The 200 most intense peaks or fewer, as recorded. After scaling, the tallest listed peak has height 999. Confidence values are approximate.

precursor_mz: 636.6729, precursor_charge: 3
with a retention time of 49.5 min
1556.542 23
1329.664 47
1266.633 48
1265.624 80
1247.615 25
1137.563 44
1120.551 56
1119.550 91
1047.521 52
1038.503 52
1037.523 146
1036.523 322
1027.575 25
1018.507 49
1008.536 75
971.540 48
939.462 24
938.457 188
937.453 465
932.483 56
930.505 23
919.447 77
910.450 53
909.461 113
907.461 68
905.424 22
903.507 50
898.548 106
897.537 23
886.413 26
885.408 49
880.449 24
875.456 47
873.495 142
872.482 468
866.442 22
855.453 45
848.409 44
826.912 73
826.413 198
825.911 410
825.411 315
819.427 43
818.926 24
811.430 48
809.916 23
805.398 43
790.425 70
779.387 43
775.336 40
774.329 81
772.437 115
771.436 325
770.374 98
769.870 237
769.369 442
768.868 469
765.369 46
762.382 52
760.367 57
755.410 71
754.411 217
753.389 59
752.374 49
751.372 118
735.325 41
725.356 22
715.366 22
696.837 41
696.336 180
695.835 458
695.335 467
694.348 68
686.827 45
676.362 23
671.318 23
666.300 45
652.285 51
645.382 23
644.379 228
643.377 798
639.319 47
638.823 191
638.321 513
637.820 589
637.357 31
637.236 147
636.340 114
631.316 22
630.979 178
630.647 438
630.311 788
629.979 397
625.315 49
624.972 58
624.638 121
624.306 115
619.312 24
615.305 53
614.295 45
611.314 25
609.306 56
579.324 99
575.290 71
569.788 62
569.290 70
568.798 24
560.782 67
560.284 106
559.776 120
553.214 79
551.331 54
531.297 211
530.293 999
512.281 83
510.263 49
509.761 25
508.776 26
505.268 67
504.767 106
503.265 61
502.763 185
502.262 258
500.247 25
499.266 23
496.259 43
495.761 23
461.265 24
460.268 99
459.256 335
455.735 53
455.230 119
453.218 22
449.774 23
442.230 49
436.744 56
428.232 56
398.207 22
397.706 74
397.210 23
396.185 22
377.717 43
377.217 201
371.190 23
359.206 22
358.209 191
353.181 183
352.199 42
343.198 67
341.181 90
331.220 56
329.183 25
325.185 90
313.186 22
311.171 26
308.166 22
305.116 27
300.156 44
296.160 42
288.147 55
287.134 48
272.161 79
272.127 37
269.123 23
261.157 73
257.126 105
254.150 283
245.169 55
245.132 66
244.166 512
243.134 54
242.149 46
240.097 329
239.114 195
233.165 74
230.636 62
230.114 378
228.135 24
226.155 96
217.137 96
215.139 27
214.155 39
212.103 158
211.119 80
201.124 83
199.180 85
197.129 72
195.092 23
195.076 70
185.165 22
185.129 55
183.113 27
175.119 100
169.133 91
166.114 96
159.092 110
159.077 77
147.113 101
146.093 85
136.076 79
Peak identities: [(147.113, "y1"), (244.166, "y2"), (358.209, "y3"), (459.256, "y4"), (530.293, "y5"), (643.377, "y6"), (771.436, "y7"), (872.482, "y8"), (436.744, "y8^2"), (971.540, "y9"), (1329.664, "y12"), (762.382, "y14^2"), (818.926, "y15^2"), (159.077, "b2"), (272.161, "b3"), (579.324, "b6"), (694.348, "b7"), (751.372, "b8"), (937.453, "b9"), (1036.523, "b10"), (1137.563, "b11"), (569.290, "b11^2"), (1265.624, "b12"), (226.155, "y2-18"), (341.181, "y3-17"), (442.230, "y4-17"), (512.281, "y5-18"), (313.186, "y6-18^2"), (754.411, "y7-17"), (377.217, "y7-18^2"), (855.453, "y8-17"), (428.232, "y8-17^2"), (725.356, "y13-17^2"), (809.916, "y15-18^2"), (254.150, "b3-18"), (919.447, "b9-18"), (1018.507, "b10-18"), (509.761, "b10-18^2"), (1119.550, "b11-18"), (1247.615, "b12-18"), (624.306, "b12-18^2"), (551.331, "a6"), (909.461, "a9"), (183.113, "int VT-18"), (185.129, "int IA"), (197.129, "int TL-18"), (201.124, "int VT"), (212.103, "int NP"), (214.155, "int QI-28"), (215.139, "int TL"), (230.114, "int TQ"), (242.149, "int QI"), (269.123, "int ATN-18"), (287.134, "int ATN"), (311.171, "int VTQ-18"), (325.185, "int TQI-18"), (329.183, "int VTQ"), (343.198, "int TQI"), (159.092, "imm W"), (245.169, "y2 isotope"), (377.717, "y7-18^2 isotope"), (531.297, "y5 isotope"), (569.788, "b11^2 isotope"), (644.379, "y6 isotope"), (645.382, "y6 2nd isotope"), (752.374, "b8 isotope"), (755.410, "y7-17 isotope"), (772.437, "y7 isotope"), (819.427, "y15^2 isotope"), (938.457, "b9 isotope"), (939.462, "b9 2nd isotope"), (1037.523, "b10 isotope"), (1120.551, "b11-18 isotope"), (1266.633, "b12 isotope")]
Likeliest peptide: GTLLGHN(+0.98)GWVTQIATNPK [98%]
Mass error: +3.5 ppm; Source protein: Small ribosomal subunit protein RACK1 (PSYICH_LOCUS9786, A0A9P0D1D7); Residues: 9-26; Species: Psylliodes chrysocephalus; Observed mass: 1906.997 Da; Residues whose order the peaks leave open: G1-T2, G5-H6

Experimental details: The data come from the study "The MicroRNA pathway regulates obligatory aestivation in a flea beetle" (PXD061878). Organism of origin: Psylliodes chrysocephalus. Conditions of this sample: material: whole body, adult females (pool of 4). The digest was prepared with trypsin. The peptide ions were fragmented by HCD; the mass spectrometer was Q Exactive.